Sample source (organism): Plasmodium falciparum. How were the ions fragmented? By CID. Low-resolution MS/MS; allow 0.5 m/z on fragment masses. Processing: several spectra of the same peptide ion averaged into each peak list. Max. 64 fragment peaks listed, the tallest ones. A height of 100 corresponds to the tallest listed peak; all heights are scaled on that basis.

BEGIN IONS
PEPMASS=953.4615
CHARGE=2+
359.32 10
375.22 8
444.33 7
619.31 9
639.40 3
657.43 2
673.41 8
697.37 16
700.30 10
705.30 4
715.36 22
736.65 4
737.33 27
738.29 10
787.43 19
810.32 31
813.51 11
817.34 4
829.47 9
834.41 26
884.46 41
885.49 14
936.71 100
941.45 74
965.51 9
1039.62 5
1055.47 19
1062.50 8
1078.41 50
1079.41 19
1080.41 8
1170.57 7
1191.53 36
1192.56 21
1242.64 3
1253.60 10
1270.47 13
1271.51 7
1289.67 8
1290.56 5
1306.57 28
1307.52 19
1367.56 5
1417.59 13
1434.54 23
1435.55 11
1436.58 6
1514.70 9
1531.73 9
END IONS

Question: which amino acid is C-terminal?
Lysine, K.

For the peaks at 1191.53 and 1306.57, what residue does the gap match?
Gap: 115.04 | Match: aspartate (D) | Residue mass: 115.03

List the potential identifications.
1. LGGMIQDLINNTNM[Oxidation]NNK, confident

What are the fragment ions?
b4 at 359.32; y3 at 375.22; a5 at 444.33; b7-H2O at 697.37; b7 at 715.36; y6 at 737.33; y6 iso1 at 738.29; b8-H2O at 810.32; b9 at 941.45; y8 at 965.51; b10 at 1055.47; y9 at 1078.41; y9 iso1 at 1079.41; y10 at 1191.53; y10 iso1 at 1192.56; a12 at 1242.64; b12-NH3 at 1253.60; b12 at 1270.47; b12 iso1 at 1271.51; y11-NH3 at 1289.67; y11-NH3 iso1 at 1290.56; y11 at 1306.57; y11 iso1 at 1307.52; b13-NH3 at 1367.56; y12-NH3 at 1417.59; y12 at 1434.54; y12 iso1 at 1435.55; b14-NH3 at 1514.70; b14 at 1531.73